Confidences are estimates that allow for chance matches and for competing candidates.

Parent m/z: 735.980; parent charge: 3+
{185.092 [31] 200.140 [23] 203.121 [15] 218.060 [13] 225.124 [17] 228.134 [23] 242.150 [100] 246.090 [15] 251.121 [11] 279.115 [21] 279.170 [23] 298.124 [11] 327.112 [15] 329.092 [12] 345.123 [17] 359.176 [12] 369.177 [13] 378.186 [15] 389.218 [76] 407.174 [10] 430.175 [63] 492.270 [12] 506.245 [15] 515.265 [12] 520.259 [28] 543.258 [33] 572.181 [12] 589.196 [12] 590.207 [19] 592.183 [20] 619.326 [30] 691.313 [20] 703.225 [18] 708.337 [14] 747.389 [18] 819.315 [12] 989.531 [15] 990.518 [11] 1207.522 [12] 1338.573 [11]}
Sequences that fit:
1. LQFMVQGC(+57.02)ENMC(+57.02)PSMNLF: secure
PTMs: carbamidomethylation on C8 and carbamidomethylation on C12 | Formula: C93H144N24O28S5 | Calculated monoisotopic mass: 2204.9185 Da | Backbone bonds with an ion: 9 of 17 | Neutral mass: 2204.918 Da | Termini: one end was not made by the enzyme | Stretches of unproven order: L1-Q2, G7-N10, P13-N16, L17-F18
Ion assignments: 279.170: y(2), 708.337: y(6), 242.150: b(2), 389.218: b(3), 520.259: b(4), 619.326: b(5), 747.389: b(6), 1207.522: b(10), 1338.573: b(11), 506.245: y(4)-H2O, 691.313: y(6)-NH3, 225.124: b(2)-NH3, 185.092: int(PS), 200.140: int(VQ-CO), 218.060: int(GC(+57.02)), 228.134: int(VQ), 246.090: int(NM), 251.121: int(FM-CO), 279.115: int(FM), 327.112: int(C(+57.02)PS-H2O), 345.123: int(C(+57.02)PS), 359.176: int(MVQ), 378.186: int(FMV), 407.174: int(QFM), 430.175: int(PSMN), 543.258: int(PSMNL)

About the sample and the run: The analysed material came from Mustela nigripes. Recorded for this sample: material: semen (pooled by diet group); method: C18 nanoLC 60 min, Orbitrap Exploris 480, data-dependent acquisition. Protease for the digest: trypsin.